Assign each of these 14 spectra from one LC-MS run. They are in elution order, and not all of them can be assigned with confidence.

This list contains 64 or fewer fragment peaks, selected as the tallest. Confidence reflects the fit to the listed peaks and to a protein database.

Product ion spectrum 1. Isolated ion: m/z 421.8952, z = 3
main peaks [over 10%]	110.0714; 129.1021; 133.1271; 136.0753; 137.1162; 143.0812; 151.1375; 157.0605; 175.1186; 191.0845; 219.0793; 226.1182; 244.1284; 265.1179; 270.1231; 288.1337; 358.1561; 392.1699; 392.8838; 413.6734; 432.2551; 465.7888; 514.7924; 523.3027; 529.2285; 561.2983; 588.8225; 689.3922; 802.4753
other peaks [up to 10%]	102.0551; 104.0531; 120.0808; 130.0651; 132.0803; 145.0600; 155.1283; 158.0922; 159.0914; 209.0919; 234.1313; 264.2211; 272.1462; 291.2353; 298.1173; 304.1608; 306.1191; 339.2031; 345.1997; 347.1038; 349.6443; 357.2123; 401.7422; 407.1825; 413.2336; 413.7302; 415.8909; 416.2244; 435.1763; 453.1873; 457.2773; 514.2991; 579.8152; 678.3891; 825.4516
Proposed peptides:
1. SMDKLKEKER, probability 0.99
Mass error: -1.2 ppm; Protein: Arginine--tRNA ligase, cytoplasmic (RARS1, P54136); Species: Homo sapiens
Fragment assignments:
immonium E 102.06
immonium M 104.05
y1-NH3 158.09
y1 175.12
a2 191.08
b2 219.08
y4-H2O++ 272.15
y2 304.16
y5++ 345.20
internal-DKL 357.21
y9+++ 392.88
y6++ 401.74
precursor-H2O+++ 415.89
precursor-H2O+++ isotope 416.22
y3 432.26
y7-NH3++ 457.28
y7++ 465.79
y8-H2O++ 514.30
y8-NH3++ 514.79
y8++ 523.30
y4 561.30
y9-H2O++ 579.82
y9++ 588.82
y5 689.39
y6 802.48

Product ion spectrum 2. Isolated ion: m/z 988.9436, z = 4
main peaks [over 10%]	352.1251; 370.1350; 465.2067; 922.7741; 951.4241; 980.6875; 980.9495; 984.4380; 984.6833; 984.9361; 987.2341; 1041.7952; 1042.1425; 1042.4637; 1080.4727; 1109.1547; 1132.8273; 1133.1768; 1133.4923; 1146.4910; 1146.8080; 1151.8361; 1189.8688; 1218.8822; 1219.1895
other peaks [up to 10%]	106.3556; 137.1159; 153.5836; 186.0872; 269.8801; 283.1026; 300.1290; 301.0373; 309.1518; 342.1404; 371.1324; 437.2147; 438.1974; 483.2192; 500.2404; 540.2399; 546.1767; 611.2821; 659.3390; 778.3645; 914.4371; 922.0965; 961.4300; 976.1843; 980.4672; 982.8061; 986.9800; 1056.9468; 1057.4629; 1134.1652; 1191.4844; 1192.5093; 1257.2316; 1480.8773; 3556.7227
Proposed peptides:
1. QGNSLGASDGVDNTVRPGDQGSSSQPNSEERGENTSYR, probability 0.60
Fragment assignments:
b2 186.09
b3-NH3 283.10
b3 300.13
b4-NH3 370.14
b5-NH3 483.22
b5 500.24
b6-NH3 540.24
b7-NH3 611.28
y26+++ 951.42
precursor-H2O++++ 984.44
precursor-NH3++++ 984.68
b20++ 984.94
y29+++ 1041.80
y19++ 1056.95
y31+++ 1109.15
y32+++ 1132.83
y33+++ 1151.84
y22++ 1191.48

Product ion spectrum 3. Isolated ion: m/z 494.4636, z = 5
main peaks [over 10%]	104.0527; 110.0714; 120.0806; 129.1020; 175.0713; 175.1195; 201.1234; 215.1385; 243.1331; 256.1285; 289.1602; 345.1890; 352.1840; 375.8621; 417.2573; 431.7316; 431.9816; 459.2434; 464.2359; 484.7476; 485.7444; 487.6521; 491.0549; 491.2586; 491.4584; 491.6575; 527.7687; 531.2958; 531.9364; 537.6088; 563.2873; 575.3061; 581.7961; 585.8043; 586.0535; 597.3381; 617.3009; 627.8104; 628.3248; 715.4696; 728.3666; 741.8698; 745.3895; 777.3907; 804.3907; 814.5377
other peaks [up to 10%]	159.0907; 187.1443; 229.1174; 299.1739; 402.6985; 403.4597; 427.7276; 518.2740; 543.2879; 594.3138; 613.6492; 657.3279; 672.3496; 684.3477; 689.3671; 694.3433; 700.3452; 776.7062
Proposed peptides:
1. KKLEMDLKDLEAHIDSANKNR, probability 0.99
Mass error: -1.5 ppm; Protein: Myosin-9 (MYH9, P35579); Species: Homo sapiens
Fragment assignments:
immonium M 104.05
immonium H 110.07
b2++ 129.10
y1 175.12
internal-DL-CO 201.12
internal-LE-CO 215.14
internal-DL 229.12
internal-LE 243.13
y2 289.16
y6++ 345.19
y9+++ 352.18
y10+++ 375.86
y7++ 402.70
y3 417.26
y8++ 459.24
precursor-NH3^5 491.05
precursor-NH3^5 isotope 491.26
precursor-NH3^5 2nd isotope 491.46
precursor-NH3^5 3rd isotope 491.66
y9++ 527.77
y4 531.30
y14+++ 537.61
y10++ 563.29
y15+++ 575.31
y16+++ 613.65
y11++ 627.81
y17+++ 657.33
y6-NH3 672.35
y12++ 684.35
y6 689.37
y18+++ 700.35
b6-NH3 728.37
y13++ 741.87
b6 745.39
y7 804.39

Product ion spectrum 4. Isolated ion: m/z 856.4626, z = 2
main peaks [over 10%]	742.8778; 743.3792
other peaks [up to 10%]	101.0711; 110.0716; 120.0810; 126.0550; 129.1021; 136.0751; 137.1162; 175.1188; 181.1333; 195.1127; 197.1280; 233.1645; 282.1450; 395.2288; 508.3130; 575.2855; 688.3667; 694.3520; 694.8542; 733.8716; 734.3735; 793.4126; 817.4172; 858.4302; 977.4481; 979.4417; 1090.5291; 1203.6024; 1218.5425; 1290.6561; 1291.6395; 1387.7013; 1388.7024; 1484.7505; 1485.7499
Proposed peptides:
1. KVPPSLLC(cam)EINTNAR, probability 0.99
Mass error: +1.1 ppm; Protein: p21-activated protein kinase-interacting protein 1 (PAK1IP1, Q9NWT1); Species: Homo sapiens
Fragment assignments:
y1 175.12
internal-PP 195.11
internal-VP 197.13
internal-PPS 282.15
internal-PPSL 395.23
internal-PPSLL 508.31
y5 575.29
y6 688.37
y12++ 694.35
y12++ isotope 694.85
y13-H2O++ 733.87
y13-NH3++ 734.37
y13++ 742.88
y13++ isotope 743.38
y7 817.42
y8 977.45
y9 1090.53
y10 1203.60
y11 1290.66
y12 1387.70
y12 isotope 1388.70
y13 1484.75
y13 isotope 1485.75

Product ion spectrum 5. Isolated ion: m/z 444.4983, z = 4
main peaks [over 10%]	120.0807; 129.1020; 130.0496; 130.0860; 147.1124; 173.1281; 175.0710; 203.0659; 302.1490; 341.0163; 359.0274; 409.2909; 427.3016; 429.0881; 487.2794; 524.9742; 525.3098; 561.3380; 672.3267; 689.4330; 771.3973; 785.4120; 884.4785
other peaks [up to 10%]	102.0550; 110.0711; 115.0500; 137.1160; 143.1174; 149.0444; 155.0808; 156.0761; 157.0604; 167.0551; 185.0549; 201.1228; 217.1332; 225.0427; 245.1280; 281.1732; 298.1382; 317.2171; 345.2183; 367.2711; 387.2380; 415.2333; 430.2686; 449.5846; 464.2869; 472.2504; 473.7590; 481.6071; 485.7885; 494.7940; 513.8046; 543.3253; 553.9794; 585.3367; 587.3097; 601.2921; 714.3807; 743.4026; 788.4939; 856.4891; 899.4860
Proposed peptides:
1. DSILRSDEAVKPFGLK, probability 0.99
Mass error: +0.9 ppm; Protein: Fatty acid synthase (FASN, P49327); Species: Homo sapiens
Fragment assignments:
immonium E 102.06
immonium F 120.08
y1-H2O 129.10
y1-NH3 130.09
y1 147.11
a2 175.07
b2-H2O 185.05
b2 203.07
y5++ 281.17
b3-H2O 298.14
internal-PFG 302.15
y3 317.22
y6++ 345.22
internal-PFGL 415.23
y8++ 430.27
y12+++ 449.58
y4 464.29
internal-LRSD 472.25
y9-H2O++ 485.79
y13+++ 487.28
y9++ 494.79
y14+++ 524.97
y14+++ isotope 525.31
y15+++ 553.98
y5 561.34
b5 585.34
y11-NH3++ 587.31
y6 689.43
y7 788.49

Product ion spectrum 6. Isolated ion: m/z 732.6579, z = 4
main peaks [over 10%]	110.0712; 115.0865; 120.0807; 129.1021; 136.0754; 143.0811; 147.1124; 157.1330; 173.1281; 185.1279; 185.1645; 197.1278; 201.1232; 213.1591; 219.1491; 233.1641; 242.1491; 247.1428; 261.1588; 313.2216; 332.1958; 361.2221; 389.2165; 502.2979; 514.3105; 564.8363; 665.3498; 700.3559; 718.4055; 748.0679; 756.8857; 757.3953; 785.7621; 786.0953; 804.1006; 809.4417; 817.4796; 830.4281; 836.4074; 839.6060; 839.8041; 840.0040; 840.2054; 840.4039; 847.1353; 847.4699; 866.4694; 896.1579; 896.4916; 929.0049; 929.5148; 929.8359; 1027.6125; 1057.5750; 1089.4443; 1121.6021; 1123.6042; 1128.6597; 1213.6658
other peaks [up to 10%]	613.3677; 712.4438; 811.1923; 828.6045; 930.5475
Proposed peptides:
1. AAVFLALEEQEKVENKTPLVNESLKK, probability 0.99
Mass error: +0.3 ppm; Protein: Centrosomal protein 43 (CEP43, O95684); Species: Homo sapiens
Fragment assignments:
a2 115.09
immonium F 120.08
y1-H2O 129.10
b2 143.08
y1 147.11
b3 242.15
internal-FLA 332.20
a4 361.22
b4 389.22
b5 502.30
y9++ 514.31
y10++ 564.84
b12++ 665.35
y6 718.41
y19+++ 748.07
y20+++ 785.76
y20+++ isotope 786.10
y21+++ 809.44
y7 817.48
y22+++ 847.14
y22+++ isotope 847.47
y23+++ 896.16
y23+++ isotope 896.49
y9 1027.61
y19++ 1121.60
y10 1128.66
y21++ 1213.67

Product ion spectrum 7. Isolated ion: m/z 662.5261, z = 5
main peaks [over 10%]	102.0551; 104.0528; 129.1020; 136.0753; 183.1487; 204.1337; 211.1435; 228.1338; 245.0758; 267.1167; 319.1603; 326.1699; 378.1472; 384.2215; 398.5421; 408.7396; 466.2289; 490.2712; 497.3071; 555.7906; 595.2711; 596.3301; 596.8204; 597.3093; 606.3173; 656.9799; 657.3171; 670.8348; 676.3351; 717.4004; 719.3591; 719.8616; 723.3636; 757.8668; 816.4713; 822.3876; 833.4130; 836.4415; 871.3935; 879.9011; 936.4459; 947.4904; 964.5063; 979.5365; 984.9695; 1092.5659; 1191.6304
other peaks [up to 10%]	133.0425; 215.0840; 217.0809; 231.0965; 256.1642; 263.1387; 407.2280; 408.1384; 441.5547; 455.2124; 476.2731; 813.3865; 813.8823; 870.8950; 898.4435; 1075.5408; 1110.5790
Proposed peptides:
1. KRGFEVVYMTEPIDEYC(cam)VQQLKEFDGK, probability 0.99
Mass error: +1.4 ppm; Protein: Heat shock protein HSP 90-beta (HSP90AB1, P08238); Species: Homo sapiens
Fragment assignments:
immonium E 102.06
immonium M 104.05
y1-H2O 129.10
immonium C(cam) 133.04
immonium Y 136.08
internal-PI-CO 183.15
y2 204.13
internal-PI 211.14
internal-DE-CO 217.08
internal-VQ 228.13
internal-TE 231.10
internal-DE 245.08
internal-VY 263.14
y3 319.16
internal-PID 326.17
internal-DEY 408.14
b7++ 408.74
internal-EPID 455.21
y4 466.23
b8++ 490.27
b9++ 555.79
y5 595.27
b10-H2O++ 597.31
b10++ 606.32
y16+++ 656.98
y16+++ isotope 657.32
b11++ 670.83
y11++ 676.34
b6 717.40
b12++ 719.36
b12++ isotope 719.86
y6 723.36
y12++ 757.87
y13-H2O++ 813.39
y13-NH3++ 813.88
b7 816.47
y13++ 822.39
b14++ 833.41
y7 836.44
y14-H2O++ 870.90
y14-NH3++ 871.39
y14++ 879.90
y15++ 936.45
y8-NH3 947.49
y8 964.51
b8 979.54
y16++ 984.97
y9-NH3 1075.54
y9 1092.57
b9 1110.58
y10 1191.63

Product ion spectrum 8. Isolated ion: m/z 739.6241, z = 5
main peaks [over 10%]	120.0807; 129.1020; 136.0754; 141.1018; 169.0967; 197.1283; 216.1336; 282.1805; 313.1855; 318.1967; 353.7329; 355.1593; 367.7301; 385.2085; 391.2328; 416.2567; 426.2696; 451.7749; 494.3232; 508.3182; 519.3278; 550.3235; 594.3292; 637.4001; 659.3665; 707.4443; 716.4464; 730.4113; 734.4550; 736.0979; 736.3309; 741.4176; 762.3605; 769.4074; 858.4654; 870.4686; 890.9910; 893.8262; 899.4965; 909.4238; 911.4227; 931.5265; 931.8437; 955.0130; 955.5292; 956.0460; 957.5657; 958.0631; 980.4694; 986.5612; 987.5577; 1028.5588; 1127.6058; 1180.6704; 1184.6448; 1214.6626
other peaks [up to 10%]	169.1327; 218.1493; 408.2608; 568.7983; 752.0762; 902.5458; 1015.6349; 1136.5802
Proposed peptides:
1. SKKPPPVPALPSKLPTFGAPEQLVDLKQAGLEAAAK, probability 0.90
Mass error: -0.8 ppm; Protein: E3 ubiquitin/ISG15 ligase TRIM25 (TRIM25, Q14258); Species: Homo sapiens
Fragment assignments:
immonium F 120.08
y1-H2O 129.10
internal-PA-CO 141.10
internal-PA 169.10
internal-PV-CO 169.13
internal-PV 197.13
b2 216.13
y2 218.15
internal-PAL 282.18
internal-PSK 313.19
b6++ 318.20
internal-PEQ 355.16
b7++ 367.73
internal-LEAA 385.21
internal-PPPV 391.23
b8++ 416.26
internal-LPSK 426.27
b9++ 451.77
b10++ 508.32
y11++ 550.32
y17+++ 594.33
y7 659.37
b7-H2O 716.45
y8 730.41
b7 734.46
y22+++ 752.08
y9 858.47
y17++ 890.99
y26+++ 893.83
b9 902.55
y27+++ 931.53
y19++ 955.01
b19++ 957.57
b19++ isotope 958.06
y10 986.56
y29+++ 987.56
b10 1015.63
y20++ 1028.56
y22++ 1127.61
y12 1214.66

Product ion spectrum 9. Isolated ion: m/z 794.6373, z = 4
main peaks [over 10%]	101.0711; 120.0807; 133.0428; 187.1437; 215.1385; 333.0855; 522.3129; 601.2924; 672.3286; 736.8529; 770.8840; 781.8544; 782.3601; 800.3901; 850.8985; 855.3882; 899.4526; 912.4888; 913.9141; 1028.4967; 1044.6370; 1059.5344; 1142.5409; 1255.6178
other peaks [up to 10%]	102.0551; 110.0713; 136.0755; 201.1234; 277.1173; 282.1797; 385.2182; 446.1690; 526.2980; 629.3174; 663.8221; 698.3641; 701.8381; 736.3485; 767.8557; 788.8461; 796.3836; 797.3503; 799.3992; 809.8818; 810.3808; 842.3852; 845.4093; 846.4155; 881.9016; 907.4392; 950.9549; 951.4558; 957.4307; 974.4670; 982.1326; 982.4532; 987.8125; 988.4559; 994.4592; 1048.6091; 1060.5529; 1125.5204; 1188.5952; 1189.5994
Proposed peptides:
1. TIQNGRELFESSLC(cam)GDLLNEVQASEHTK, probability 0.99
Mass error: -1.6 ppm; Protein: Histone-lysine N-methyltransferase NSD3 (NSD3, Q9BZ95); Species: Homo sapiens
Fragment assignments:
immonium Q 101.07
immonium E 102.06
immonium H 110.07
immonium F 120.08
immonium C(cam) 133.04
a2 187.14
internal-SL 201.12
b2 215.14
internal-FE 277.12
internal-C(cam)GD 333.09
y3 385.22
internal-LC(cam)GD 446.17
y5 601.29
b11-H2O++ 629.32
y6 672.33
y14++ 770.88
b7 799.40
y7 800.39
b14-NH3++ 809.88
b14-NH3++ isotope 810.38
y15-NH3++ 842.39
y15++ 850.90
y8 899.45
y16++ 907.44
b8 912.49
y17++ 950.95
y17++ isotope 951.46
y26+++ 987.81
y18++ 994.46
y9 1028.50
y10-NH3 1125.52
y10 1142.54
b10 1188.60
b10 isotope 1189.60
y11 1255.62

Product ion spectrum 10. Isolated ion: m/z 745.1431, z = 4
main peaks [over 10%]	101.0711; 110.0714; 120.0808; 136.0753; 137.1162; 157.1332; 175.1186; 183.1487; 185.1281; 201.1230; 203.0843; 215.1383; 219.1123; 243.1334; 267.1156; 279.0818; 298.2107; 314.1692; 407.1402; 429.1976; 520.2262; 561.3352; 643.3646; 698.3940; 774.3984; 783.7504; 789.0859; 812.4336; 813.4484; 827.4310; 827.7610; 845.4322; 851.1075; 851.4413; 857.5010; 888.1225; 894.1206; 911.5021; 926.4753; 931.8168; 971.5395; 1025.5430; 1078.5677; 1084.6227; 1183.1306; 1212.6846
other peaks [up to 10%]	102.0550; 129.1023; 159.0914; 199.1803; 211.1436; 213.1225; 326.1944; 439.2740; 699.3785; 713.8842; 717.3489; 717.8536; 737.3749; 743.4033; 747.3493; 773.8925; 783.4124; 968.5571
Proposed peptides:
1. AIIEADPLTTTREVAEELNVNHSTVVR, probability 0.90
Mass error: -2.8 ppm; Protein: Histone-lysine N-methyltransferase SETMAR (SETMAR, Q53H47); Species: Homo sapiens
Fragment assignments:
immonium E 102.06
immonium H 110.07
a2 157.13
y1 175.12
internal-PL-CO 183.15
b2 185.13
internal-TV 201.12
internal-PL 211.14
internal-LT 215.14
internal-IE 243.13
b3 298.21
internal-IEA 314.17
internal-IEAD 429.20
y5 561.34
y6 698.39
y21+++ 789.09
y7 812.43
y22+++ 827.43
y22+++ isotope 827.76
y23+++ 851.11
y23+++ isotope 851.44
y24+++ 894.12
y8 911.50
y16++ 926.48
y25+++ 931.82
b10 1025.54
y21++ 1183.13

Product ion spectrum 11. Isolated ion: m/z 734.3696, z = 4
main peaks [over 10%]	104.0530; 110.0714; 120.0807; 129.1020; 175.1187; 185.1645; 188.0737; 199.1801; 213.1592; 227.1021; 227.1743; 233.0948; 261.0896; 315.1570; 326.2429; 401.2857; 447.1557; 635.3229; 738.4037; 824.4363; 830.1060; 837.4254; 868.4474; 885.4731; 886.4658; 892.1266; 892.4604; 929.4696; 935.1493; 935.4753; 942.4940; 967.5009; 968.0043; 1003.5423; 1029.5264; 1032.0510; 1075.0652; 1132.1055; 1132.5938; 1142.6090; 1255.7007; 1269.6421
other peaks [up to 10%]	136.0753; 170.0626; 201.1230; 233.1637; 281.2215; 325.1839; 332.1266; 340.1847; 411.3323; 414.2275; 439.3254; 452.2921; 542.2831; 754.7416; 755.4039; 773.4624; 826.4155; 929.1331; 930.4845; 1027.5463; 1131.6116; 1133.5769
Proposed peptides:
1. MEADPELSKFLYQLHETEKEDLIR, probability 0.99
Mass error: +0.4 ppm; Protein: U5 small nuclear ribonucleoprotein 200 kDa helicase (SNRNP200, O75643); Species: Homo sapiens
Fragment assignments:
immonium M 104.05
immonium H 110.07
immonium F 120.08
immonium Y 136.08
y1 175.12
internal-LI-CO 199.18
internal-LS 201.12
internal-PE 227.10
internal-LI 227.17
a2 233.09
b2 261.09
b3 332.13
internal-PEL 340.18
y3 401.29
b4 447.16
y10++ 635.32
y18+++ 754.74
y20+++ 830.11
y13++ 837.43
y21+++ 868.45
y7-NH3 885.47
y22+++ 892.13
y22+++ isotope 892.46
y23+++ 935.15
y23+++ isotope 935.48
y15++ 967.50
y15++ isotope 968.00
y8 1003.54
y17++ 1075.07
y18++ 1131.61
y18++ isotope 1132.11
y10 1269.64

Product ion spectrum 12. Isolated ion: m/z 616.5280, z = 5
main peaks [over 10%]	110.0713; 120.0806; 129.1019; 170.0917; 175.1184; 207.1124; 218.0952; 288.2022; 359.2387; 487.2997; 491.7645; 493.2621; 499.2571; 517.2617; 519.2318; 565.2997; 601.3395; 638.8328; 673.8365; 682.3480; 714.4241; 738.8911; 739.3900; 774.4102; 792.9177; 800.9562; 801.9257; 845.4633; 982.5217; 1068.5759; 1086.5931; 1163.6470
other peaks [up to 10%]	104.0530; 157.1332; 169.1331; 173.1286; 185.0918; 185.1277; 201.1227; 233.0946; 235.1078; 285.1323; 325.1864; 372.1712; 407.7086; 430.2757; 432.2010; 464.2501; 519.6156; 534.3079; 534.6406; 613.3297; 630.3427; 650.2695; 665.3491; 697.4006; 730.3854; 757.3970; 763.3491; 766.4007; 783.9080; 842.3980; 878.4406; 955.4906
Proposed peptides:
1. EMKEKDVLIKDTTALSFFHMLNGAALR, probability 0.99
Mass error: -0.2 ppm; Protein: Leucine-rich PPR motif-containing protein, mitochondrial (LRPPRC, P42704); Species: Homo sapiens
Fragment assignments:
immonium M 104.05
immonium H 110.07
immonium F 120.08
internal-AL-CO 157.13
internal-LS-CO 173.13
y1 175.12
internal-AL 185.13
internal-LS 201.12
internal-SF-CO 207.11
a2 233.09
internal-SF 235.11
internal-FH 285.13
y2 288.20
y3 359.24
b6-H2O++ 372.17
y4 430.28
internal-FFH 432.20
y5 487.30
y9++ 491.76
internal-SFFH 519.23
y10++ 565.30
y6 601.34
y11++ 638.83
b11++ 665.35
y12-NH3++ 673.84
y12++ 682.35
y7-NH3 697.40
y7 714.42
y13++ 738.89
y13++ isotope 739.39
b13-H2O++ 757.40
b13++ 766.40
y14++ 774.41
b14-H2O++ 792.92
b14++ 801.93
b7-H2O 842.40
y8 845.46
b8-H2O 955.49
y9 982.52
b9-H2O 1068.58

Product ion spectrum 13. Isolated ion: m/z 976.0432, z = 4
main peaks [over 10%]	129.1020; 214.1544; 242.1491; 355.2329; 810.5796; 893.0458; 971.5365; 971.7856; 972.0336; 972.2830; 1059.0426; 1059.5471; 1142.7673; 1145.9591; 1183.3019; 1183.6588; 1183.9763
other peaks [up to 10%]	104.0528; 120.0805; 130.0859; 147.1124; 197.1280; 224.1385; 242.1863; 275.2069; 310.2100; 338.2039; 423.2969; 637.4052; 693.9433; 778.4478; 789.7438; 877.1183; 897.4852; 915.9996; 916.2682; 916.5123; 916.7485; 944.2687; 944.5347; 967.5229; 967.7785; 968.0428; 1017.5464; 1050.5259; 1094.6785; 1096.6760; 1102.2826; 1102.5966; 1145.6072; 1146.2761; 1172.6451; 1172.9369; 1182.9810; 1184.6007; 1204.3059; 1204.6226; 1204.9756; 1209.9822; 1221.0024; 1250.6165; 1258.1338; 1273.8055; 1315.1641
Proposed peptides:
1. QIILEKEETEELKRFDDPGLMLMGFKPLVLLKK, probability 0.90
Mass error: -1.8 ppm; Protein: X-ray repair cross-complementing protein 6 (XRCC6, P12956); Species: Homo sapiens
Fragment assignments:
immonium M 104.05
immonium F 120.08
y1-H2O 129.10
y1-NH3 130.09
y1 147.11
a2 214.15
b2-H2O 224.14
b2 242.15
y2 275.21
internal-PLV 310.21
b3-NH3 338.20
b3 355.23
internal-PLVL 423.30
y11++ 637.41
y12++ 693.94
y7 810.58
y16++ 893.05
precursor-H2O++++ 971.54
precursor-NH3++++ 971.79
precursor-NH3++++ isotope 972.03
precursor-NH3++++ 2nd isotope 972.28
b17-NH3++ 1050.53
b17++ 1059.04
b17++ isotope 1059.55
y10 1142.77
y30+++ 1182.98
b21++ 1258.13
y11 1273.81

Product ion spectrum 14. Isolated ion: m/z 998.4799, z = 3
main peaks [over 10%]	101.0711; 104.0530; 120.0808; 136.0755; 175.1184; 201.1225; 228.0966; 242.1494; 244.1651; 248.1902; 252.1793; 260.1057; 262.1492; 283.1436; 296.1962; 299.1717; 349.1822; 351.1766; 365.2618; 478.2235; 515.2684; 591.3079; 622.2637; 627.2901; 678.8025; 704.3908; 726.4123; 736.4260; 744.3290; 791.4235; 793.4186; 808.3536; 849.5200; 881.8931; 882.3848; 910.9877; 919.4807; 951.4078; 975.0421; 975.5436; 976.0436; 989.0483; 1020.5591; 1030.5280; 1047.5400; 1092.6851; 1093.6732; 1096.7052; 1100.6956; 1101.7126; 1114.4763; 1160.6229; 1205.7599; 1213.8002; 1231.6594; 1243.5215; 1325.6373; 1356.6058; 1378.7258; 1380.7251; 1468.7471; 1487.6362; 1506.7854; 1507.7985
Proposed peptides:
1. NVHLQDEDYEIMQFAIQQSLLESSR, probability 0.99
Mass error: -1.9 ppm; Protein: Ankyrin repeat domain-containing protein 13A (ANKRD13A, Q8IZ07); Species: Homo sapiens
Fragment assignments:
immonium Q 101.07
immonium M 104.05
immonium F 120.08
immonium Y 136.08
y1 175.12
internal-SL 201.12
internal-LQ 242.15
internal-MQ 260.11
y2 262.15
y3 349.18
b3 351.18
y4 478.22
y9-H2O++ 515.27
y5 591.31
b10++ 622.26
b11++ 678.80
y6 704.39
b12++ 744.33
y7 791.42
b13++ 808.35
b14++ 881.89
y8 919.48
b8 951.41
y9 1047.54
b9 1114.48
y10 1160.62
y11 1231.66
b10 1243.52
b11 1356.61
y12 1378.73
b12 1487.64
y13 1506.79
y13 isotope 1507.80

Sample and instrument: The material is from Homo sapiens. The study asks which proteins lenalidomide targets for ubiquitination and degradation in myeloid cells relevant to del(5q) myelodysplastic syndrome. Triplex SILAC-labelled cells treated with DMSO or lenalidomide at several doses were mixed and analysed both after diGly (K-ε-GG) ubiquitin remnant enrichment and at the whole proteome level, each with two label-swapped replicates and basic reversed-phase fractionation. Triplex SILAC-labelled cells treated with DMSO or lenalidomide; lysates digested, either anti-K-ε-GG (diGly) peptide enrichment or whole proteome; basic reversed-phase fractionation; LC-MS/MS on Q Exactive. For digestion, trypsin was used. Fragmentation by HCD.